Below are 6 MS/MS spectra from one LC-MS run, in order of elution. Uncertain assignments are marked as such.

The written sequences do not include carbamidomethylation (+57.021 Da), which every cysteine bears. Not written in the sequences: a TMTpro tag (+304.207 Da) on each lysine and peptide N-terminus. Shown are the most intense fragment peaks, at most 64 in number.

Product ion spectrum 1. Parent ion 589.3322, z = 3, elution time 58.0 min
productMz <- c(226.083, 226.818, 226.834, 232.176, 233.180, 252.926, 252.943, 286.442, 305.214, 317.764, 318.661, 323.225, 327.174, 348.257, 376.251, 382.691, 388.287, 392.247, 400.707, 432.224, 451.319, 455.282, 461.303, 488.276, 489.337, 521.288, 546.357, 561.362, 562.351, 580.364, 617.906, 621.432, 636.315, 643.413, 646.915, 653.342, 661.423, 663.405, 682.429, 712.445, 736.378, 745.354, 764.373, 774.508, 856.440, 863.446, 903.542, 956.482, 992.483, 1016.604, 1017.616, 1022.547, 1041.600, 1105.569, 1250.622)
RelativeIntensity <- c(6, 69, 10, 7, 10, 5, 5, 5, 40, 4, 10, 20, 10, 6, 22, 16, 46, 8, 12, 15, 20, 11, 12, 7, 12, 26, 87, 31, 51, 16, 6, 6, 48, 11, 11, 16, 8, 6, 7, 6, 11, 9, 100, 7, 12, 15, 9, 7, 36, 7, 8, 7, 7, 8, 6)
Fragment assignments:
mz,ion
451.319,y1+ +K
562.351,y2+ +E(-h2o)
661.423,y3+ +V
774.508,y4+ +L
903.542,y5+ +E
392.247,b1+ +S
521.288,b2+ +E
636.315,b3+ +D
764.373,b4+ +Q
863.446,b5+ +V
992.483,b6+ +E
1105.569,b7+ +L
643.413,y3-H2O+
736.378,a4+
305.214,tag ion
Best match: SEDQVELVE(-h2o)K
ID confidence: probable

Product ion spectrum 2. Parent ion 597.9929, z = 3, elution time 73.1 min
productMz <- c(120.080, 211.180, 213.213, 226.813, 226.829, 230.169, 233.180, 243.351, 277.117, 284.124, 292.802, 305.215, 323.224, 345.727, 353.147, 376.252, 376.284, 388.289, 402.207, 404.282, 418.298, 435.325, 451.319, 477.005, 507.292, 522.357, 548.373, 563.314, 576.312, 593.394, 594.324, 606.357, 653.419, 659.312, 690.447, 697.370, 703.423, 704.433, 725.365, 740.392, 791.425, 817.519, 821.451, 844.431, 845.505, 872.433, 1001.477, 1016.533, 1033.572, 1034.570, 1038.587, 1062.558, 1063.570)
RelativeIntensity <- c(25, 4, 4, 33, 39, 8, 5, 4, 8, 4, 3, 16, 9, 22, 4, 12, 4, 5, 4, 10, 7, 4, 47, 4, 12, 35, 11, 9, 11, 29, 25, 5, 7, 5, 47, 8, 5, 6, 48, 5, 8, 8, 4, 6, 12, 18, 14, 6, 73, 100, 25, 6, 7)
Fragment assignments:
mz,ion
451.319,y1+ +K
522.357,y2+ +A
593.394,y3+ +A
690.447,y4+ +P
345.727,y4++
376.252,b1+ +A
507.292,b2+ +M
594.324,b3+ +S
725.365,b4+ +M
872.433,b5+ +F
1001.477,b6+ +E
576.312,b3-H2O+
697.370,a4+
277.117,int(FE)
120.080,F immonium
305.215,tag ion
Best match: AMSMFETPAAK
ID confidence: secure
From protein: Fibronectin type-III domain-containing protein (Bd3610, Q6MHD9) | Species: Bdellovibrio bacteriovorus

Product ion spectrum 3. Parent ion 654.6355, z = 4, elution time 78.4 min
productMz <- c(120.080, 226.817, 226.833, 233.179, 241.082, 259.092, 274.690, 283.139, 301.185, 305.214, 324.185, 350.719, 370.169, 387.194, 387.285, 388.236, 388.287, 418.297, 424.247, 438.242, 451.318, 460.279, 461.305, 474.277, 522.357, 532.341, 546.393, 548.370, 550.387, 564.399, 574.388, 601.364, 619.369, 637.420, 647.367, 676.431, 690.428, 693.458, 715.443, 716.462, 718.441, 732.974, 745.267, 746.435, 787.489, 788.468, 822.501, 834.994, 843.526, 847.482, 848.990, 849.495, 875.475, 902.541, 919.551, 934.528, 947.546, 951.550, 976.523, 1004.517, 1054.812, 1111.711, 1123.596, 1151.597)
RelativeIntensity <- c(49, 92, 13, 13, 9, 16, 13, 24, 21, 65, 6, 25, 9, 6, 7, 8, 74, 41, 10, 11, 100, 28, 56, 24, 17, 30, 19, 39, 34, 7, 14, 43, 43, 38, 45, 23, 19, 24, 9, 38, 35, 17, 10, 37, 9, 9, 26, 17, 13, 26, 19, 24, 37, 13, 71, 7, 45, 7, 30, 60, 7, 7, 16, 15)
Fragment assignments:
mz,ion
451.318,y1+ +K
550.387,y2+ +V
637.420,y3+ +S
822.501,y5+ +GQ
919.551,y6+ +P
460.279,y6++
676.431,y7++ +K
732.974,y8++ +I
418.297,b1+ +I
532.341,b2+ +N
647.367,b3+ +S(fo)
746.435,b4+ +V
875.475,b5+ +E
1004.517,b6+ +E
1151.597,b7+ +F
848.990,b9++ +IK
619.369,a3+
718.441,a4+
847.482,a5+
976.523,a6+
1123.596,a7+
241.082,int(EE-H2O)
259.092,int(EE)
283.139,int(PGQ)
370.169,int(PGQS)
546.393,int(IK)
693.458,int(FIK)
715.443,int(KPGQ)
120.080,F immonium
305.214,tag ion
849.495,b9++ M+1
Best match: INS(fo)VEEFIKPGQSVK
ID confidence: favoured

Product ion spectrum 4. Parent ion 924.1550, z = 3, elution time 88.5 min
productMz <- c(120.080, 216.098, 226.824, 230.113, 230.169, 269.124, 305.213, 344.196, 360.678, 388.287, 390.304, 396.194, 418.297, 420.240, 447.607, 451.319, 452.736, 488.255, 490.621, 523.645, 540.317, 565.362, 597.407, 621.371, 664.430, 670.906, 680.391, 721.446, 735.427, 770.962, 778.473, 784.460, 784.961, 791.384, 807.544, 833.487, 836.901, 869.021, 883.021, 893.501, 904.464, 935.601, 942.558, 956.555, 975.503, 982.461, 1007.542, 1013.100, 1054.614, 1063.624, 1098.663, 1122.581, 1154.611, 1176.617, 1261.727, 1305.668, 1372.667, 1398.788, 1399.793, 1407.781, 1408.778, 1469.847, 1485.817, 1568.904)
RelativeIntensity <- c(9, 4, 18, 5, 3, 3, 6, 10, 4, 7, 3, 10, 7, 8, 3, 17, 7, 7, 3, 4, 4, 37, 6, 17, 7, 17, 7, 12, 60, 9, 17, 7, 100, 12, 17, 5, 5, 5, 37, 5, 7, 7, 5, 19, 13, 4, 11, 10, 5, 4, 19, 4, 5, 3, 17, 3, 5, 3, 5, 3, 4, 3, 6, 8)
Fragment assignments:
mz,ion
597.407,y5+
807.544,y7+ +PL
935.601,y8+ +Q
1098.663,y9+ +Y
1261.727,y10+ +Y
1398.788,y11+ +H
1485.817,y12+ +S
420.240,b1+ +N(deam)
791.384,b5+
904.464,b6+ +L
975.503,b7+ +A
1122.581,b8+ +F
1372.667,b10+ +YS
836.901,b12++ +HY
982.461,b14++ +YQ
120.080,F immonium
305.213,tag ion
1399.793,y11+ M+1
Best match: N(deam)GENALAFYSHYYQPLPLVLR
ID confidence: probable

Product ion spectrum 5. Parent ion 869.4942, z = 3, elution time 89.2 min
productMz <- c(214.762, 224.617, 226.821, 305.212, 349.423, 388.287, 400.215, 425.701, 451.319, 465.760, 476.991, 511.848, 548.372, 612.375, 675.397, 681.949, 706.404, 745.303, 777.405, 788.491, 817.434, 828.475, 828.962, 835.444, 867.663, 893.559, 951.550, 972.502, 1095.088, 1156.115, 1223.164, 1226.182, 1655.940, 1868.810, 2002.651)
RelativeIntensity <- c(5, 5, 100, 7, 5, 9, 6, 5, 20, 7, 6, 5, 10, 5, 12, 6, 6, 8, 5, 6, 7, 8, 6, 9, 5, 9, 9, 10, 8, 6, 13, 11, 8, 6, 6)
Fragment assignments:
mz,ion
451.319,y1+ +K
706.404,y10++
1655.940,y12+ +PF
828.475,y12++
1095.088,y16++
675.397,b3+ +LEQ
788.491,b4+ +I
951.550,b5+ +Y
305.212,tag ion
Best match: LEQIYPFPATQVTEVLK + a sodium ion in place of a proton (+21.982 Da) (site open)
ID confidence: uncertain

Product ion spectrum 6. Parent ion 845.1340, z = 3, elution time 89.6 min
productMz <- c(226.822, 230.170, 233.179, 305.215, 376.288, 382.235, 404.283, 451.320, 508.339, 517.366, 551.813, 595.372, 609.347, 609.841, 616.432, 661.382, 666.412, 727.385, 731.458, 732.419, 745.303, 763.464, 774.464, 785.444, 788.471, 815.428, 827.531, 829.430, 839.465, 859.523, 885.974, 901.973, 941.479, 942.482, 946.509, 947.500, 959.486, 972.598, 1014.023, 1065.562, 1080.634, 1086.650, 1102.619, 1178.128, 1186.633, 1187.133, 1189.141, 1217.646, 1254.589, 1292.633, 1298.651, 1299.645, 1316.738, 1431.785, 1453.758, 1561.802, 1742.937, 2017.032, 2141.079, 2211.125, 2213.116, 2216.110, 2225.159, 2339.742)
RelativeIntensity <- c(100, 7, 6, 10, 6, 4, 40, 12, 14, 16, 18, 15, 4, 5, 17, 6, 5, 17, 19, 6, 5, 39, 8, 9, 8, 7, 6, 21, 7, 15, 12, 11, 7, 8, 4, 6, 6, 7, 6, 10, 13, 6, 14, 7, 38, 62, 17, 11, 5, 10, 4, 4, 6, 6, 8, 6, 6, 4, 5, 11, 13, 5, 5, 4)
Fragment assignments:
mz,ion
451.320,y1+ +K
508.339,y2+ +G
595.372,y3+ +S
666.412,y4+ +A
763.464,y5+ +P
382.235,y5++
1080.634,y8+ +GFL
1217.646,y9+ +D(na)
1561.802,y12+ +NMV
901.973,y14++ +QI
959.486,y15++ +D
2017.032,y16+ +V
1065.562,y17++ +I
404.283,b1+ +V
517.366,b2+ +I
616.432,b3+ +V
731.458,b4+ +D
859.523,b5+ +Q
972.598,b6+ +I
1086.650,b7+ +N
1453.758,b10+ +MVD(na)
829.430,y13-NH3++
376.288,a1+
839.465,precursor-NH3+++
305.215,tag ion
Best match: VIVDQINMVDGFLPASGK and a sodium ion in place of a proton (+21.982 Da), position not fixed by the fragments
ID confidence: probable
From protein: Uncharacterized protein (Bd2403, Q6MKI7) | Species: Bdellovibrio bacteriovorus

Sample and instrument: Cleavage enzyme: trypsin. Instrument used: Orbitrap Fusion Lumos.